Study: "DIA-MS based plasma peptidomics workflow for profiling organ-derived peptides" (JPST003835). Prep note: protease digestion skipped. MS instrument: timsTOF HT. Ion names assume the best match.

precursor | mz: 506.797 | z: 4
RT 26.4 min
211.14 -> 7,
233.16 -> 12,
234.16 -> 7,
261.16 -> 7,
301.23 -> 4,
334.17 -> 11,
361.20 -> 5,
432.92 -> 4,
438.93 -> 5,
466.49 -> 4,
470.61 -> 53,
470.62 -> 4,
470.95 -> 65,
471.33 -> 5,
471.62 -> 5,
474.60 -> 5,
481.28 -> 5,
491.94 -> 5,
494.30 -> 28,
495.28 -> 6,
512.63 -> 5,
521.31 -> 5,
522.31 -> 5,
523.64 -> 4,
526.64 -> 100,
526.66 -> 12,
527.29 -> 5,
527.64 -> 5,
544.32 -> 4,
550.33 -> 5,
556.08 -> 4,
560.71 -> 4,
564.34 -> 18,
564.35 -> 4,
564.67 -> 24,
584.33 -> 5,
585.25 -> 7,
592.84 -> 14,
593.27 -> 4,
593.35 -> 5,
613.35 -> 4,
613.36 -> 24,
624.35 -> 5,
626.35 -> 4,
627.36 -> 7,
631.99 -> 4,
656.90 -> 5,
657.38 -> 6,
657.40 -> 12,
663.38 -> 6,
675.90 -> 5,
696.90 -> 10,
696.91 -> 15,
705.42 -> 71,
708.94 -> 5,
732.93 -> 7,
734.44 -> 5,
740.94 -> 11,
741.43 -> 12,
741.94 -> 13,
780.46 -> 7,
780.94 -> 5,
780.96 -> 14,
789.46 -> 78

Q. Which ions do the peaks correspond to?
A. 211.14 [internal LP] | 233.16 [internal FL-CO] | 261.16 [internal FL] | 334.17 [b3] | 361.20 [y2] | 470.61 [y11 3+] | 470.95 [y11 3+ isotope] | 494.30 [y12 3+] | 526.64 [y13 3+] | 544.32 [b5] | 564.34 [y14 3+] | 564.67 [y14 3+ isotope] | 584.33 [y9-NH3 2+] | 592.84 [y9 2+] | 613.36 [y15 3+] | 624.35 [internal PKANNV] | 656.90 [y10 2+] | 696.90 [y11-NH3 2+] | 705.42 [y11 2+] | 740.94 [y12 2+] | 741.43 [y12 2+ isotope] | 741.94 [y12 2+ 2nd isotope] | 780.94 [y13-NH3 2+] | 789.46 [y13 2+]

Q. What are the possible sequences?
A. SVFLPAPKANNVLRRWR (confidence 99%)

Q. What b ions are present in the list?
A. b3 and b5.

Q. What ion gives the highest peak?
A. Ion: y13 3+. m/z: 526.64. Corresponds to the last 13 residues (PAPKANNVLRRWR), charge 3+.

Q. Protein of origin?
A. Vitamin K-dependent protein Z (Proz, Q9CQW3), residues 23 to 39.